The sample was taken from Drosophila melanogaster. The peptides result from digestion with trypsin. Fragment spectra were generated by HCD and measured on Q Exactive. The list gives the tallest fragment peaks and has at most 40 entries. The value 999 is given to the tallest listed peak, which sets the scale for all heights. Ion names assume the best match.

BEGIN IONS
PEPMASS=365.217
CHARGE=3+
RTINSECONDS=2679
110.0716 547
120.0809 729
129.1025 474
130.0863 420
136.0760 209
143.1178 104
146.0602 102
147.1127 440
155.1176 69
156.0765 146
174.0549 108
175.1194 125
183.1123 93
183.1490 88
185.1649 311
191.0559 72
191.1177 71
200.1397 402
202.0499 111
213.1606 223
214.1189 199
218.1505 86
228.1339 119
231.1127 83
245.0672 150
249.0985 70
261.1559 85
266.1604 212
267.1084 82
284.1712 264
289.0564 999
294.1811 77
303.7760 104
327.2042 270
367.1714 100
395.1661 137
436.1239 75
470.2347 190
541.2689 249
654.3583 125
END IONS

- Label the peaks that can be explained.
  y1 +K 147.1127 | y2 +H 284.1712 | y4 +GE 470.2347 | y5 +A 541.2689 | y6 +L 654.3583 | b2 +LV 213.1606 | b3 +N 327.2042 | y1-H2O 129.1025 | y1-NH3 130.0863 | y2-H2O 266.1604 | a2 185.1649 | AGEH internal 395.1661 | Imm-H 110.0716

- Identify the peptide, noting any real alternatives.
  LVNLLAGEHK
ID confidence: 0.99
Other contenders: none close

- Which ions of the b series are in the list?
  b2 and b3.

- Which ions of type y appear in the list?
  y1, y2, y4, y5 and y6.